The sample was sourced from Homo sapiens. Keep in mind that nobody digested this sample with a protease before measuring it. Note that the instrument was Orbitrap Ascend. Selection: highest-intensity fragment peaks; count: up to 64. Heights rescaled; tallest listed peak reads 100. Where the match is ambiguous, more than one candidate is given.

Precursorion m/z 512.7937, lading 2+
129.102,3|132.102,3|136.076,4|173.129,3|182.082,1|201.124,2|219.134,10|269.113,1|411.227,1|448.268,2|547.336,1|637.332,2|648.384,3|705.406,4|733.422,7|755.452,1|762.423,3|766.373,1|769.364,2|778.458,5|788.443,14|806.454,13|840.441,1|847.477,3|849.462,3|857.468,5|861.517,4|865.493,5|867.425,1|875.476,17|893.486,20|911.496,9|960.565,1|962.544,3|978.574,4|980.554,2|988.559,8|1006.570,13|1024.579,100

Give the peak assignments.
132.102 -> y(1) +L; 219.134 -> y(2) +S; 733.422 -> y(7); 861.517 -> y(8) +K; 448.268 -> b(3) +YKR; 547.336 -> b(4) +V; 648.384 -> b(5) +T; 705.406 -> b(6) +G; 806.454 -> b(7) +T; 893.486 -> b(8) +S; 201.124 -> y(2)-18; 788.443 -> b(7)-18; 875.476 -> b(8)-18; 778.458 -> a(7); 865.493 -> a(8); 1024.579 -> p; 136.076 -> immonium Y

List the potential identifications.
YKRVTGTSL
Confidence: 99%

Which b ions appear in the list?
b3, b4, b5, b6, b7 and b8.

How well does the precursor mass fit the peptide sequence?
theoretical_mz=512.7929; error=+1.5 ppm.

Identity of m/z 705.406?
The peak at m/z 705.406 is b(6): the first 6 residues (YKRVTG), charge 1+.

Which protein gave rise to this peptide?
Pantothenate kinase 1 (PANK1, Q8TE04), residues 430 to 438; the same sequence is also encoded elsewhere (other genes: 2).